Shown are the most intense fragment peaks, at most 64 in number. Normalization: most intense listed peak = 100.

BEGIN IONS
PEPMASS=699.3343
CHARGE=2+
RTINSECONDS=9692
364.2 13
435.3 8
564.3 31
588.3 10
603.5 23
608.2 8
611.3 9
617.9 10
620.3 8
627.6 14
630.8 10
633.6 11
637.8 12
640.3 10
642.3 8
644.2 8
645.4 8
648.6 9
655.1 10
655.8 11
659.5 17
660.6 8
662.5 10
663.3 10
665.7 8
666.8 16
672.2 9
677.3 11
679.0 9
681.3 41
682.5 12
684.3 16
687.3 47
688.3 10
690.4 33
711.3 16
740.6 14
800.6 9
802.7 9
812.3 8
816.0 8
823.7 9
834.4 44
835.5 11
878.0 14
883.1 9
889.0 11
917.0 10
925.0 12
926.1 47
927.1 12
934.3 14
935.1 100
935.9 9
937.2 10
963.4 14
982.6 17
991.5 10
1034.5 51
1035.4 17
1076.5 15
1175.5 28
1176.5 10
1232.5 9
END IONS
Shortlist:
1. SFEPPEFEIVGF | 99%
Modified residues: none; Error: -0.7 ppm; Cleavages seen: 7 of 11; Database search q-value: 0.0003; Protein: Interferon alpha/beta receptor 2 (IFNAR2, P48551); Protein positions: 133-144; Protein's organism: Homo sapiens; Order taken from the database: S1-E3, P4-E6
Labelled peaks: 435.3 [y4], 564.3 [y5], 711.3 [y6], 1034.5 [y9], 364.2 [b3], 687.3 [b6], 834.4 [b7], 963.4 [b8], 1076.5 [b9], 1175.5 [b10], 1232.5 [b11], 690.4 [precursor-H2O++], 688.3 [b6 iso1], 835.5 [b7 iso1], 1035.4 [y9 iso1], 1176.5 [b10 iso1]

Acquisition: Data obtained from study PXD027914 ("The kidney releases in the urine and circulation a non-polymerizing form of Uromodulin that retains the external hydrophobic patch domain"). Taxon: Homo sapiens. Sample conditions: method: Orbitrap Fusion Lumos, chymotrypsin digest, CID. Enzyme used for proteolysis: chymotrypsin. Peptide fragmentation: CID. Fragment masses are of low resolution, good to about 0.5 m/z.